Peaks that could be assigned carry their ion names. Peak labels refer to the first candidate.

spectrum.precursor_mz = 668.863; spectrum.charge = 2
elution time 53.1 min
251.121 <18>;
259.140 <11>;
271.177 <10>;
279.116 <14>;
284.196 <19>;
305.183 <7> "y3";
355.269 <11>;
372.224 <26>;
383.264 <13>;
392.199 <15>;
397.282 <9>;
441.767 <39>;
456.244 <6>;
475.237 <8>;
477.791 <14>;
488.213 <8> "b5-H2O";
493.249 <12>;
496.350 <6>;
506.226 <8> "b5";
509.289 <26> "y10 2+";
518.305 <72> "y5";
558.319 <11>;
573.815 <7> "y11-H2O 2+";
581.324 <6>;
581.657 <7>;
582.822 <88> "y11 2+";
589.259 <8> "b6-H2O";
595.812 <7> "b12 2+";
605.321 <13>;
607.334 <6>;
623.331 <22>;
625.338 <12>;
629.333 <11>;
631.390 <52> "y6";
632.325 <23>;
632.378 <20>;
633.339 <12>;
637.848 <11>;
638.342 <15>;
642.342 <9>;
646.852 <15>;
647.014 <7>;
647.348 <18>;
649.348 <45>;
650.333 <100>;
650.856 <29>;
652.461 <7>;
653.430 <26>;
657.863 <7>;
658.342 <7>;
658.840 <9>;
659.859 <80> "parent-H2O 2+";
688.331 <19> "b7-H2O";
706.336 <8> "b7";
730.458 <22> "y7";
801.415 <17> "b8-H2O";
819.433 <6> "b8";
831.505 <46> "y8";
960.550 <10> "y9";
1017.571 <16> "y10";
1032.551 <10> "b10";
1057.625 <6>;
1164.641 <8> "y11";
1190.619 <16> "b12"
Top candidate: ATFGETVIGRGTK 0.99
Mods: none; Monoisotopic mass: 1335.7147 Da; Bond coverage: 9 of 12; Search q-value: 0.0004; Precursor neutral mass: 1335.711 Da; Stretches of unproven order: A1-T2, G9-R10, G11-T12

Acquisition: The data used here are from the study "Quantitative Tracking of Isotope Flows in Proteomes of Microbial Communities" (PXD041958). Chemoautotrophic acid mine drainage biofilms grown in laboratory bioreactors with (15NH4)2SO4 as nitrogen source; whole-cell protein extract digested and analysed by LC-MS/MS on an LTQ Orbitrap Velos with Orbitrap MS2. The sample: organism: acid mine drainage microbial community; material: biofilm; time: time point 0; setting: laboratory bioreactor, 40 °C, aerobic. The digesting enzyme was trypsin. Spectra were recorded on LTQ Orbitrap Velos using CID fragmentation.